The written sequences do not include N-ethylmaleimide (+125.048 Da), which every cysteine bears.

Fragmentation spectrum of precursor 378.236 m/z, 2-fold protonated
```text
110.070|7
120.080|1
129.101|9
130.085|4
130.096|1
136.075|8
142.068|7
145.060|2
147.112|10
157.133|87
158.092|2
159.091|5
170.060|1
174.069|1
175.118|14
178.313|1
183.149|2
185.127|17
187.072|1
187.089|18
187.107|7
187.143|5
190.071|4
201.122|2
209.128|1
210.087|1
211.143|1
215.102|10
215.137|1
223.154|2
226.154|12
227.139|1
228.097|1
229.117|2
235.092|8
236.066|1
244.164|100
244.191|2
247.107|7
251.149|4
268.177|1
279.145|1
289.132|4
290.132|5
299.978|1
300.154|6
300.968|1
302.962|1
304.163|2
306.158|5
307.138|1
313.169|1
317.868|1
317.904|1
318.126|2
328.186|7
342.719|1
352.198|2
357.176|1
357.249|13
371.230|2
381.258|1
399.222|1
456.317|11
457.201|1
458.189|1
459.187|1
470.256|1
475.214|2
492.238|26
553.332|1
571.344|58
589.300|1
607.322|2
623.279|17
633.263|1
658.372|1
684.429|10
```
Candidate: ALDVLPK (very high, 99%)
Modified residues: none | Elemental formula: C35H62N8O10 | Calculated mass: 754.4589 Da | Matched intensity: 66% | Bonds covered: 6 of 6 | Neutral mass: 754.457 Da
Annotation: 244.164 y2, 157.133 a2, 571.344 y5, 185.127 b2, 357.249 y3, 226.154 y2-H2O, 456.317 y4, 215.102 DV internal, 684.429 y6, 147.112 y1, 129.101 y1-H2O, 187.107 DV-CO internal, 328.186 LDV internal, 300.154 b3, 130.085 y1-NH3, 229.117 LD internal, 201.122 LD-CO internal, 371.230 a4, 183.149 LP-CO internal, 211.143 LP internal, 399.222 b4, 227.139 y2-NH3, 553.332 y5-H2O, 342.719 y6++

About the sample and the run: Species listed for the study: Yarrowia lipolytica and Rhodotorula toruloides. Conditions of this sample: strain: IFO0880; material: cells; method: label-free data-dependent acquisition, Orbitrap Fusion Lumos. The protease here was trypsin. Precursors were fragmented using HCD.